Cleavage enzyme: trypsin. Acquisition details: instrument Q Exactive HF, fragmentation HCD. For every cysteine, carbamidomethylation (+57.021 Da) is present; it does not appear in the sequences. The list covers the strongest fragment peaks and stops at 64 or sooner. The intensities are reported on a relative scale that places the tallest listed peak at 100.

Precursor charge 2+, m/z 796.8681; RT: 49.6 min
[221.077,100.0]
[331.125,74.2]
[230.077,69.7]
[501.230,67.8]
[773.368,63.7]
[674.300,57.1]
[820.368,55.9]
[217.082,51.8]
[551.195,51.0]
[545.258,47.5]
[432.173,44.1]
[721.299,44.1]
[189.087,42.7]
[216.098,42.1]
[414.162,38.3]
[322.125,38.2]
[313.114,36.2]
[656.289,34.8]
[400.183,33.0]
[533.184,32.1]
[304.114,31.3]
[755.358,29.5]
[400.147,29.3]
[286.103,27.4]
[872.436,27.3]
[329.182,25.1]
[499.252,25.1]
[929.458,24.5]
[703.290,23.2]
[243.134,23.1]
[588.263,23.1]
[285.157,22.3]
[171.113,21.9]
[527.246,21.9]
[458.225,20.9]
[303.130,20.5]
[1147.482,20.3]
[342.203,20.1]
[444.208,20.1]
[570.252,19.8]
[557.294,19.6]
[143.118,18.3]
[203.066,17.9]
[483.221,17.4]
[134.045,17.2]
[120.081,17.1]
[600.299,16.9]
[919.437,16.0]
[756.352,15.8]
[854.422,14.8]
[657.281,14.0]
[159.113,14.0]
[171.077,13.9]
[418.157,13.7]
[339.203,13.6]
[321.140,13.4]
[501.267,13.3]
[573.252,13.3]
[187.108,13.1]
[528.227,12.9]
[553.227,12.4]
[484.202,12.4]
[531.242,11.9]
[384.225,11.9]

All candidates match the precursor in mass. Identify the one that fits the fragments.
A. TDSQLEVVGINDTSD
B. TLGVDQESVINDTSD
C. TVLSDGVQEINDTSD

A, which is TDSQLEVVGINDTSD. Count the b and y ions that match: 15 for A, 5 for B and 5 for C.

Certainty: 99%
Ion assignments:
mz,ion
134.045,y1
143.118,internal-GI-CO
171.113,internal-GI
189.087,a2
203.066,y2-H2O
216.098,internal-SQ
217.082,b2
221.077,y2
230.077,internal-ND
243.134,internal-LE
285.157,internal-GIN
286.103,b3-H2O
304.114,b3
313.114,internal-DSQ-H2O
322.125,y3
329.182,internal-SQL
331.125,internal-DSQ
342.203,internal-LEV
384.225,internal-VGIN
400.183,internal-GIND
414.162,b4-H2O
418.157,internal-NDTS
432.173,b4
444.208,internal-DSQL
458.225,internal-SQLE
527.246,b5-H2O
528.227,b5-NH3
533.184,y5-H2O
545.258,b5
551.195,y5
656.289,b6-H2O
674.300,b6
703.290,y7-H2O
721.299,y7
755.358,b7-H2O
773.368,b7
820.368,y8
854.422,b8-H2O
872.436,b8
919.437,y9
929.458,b9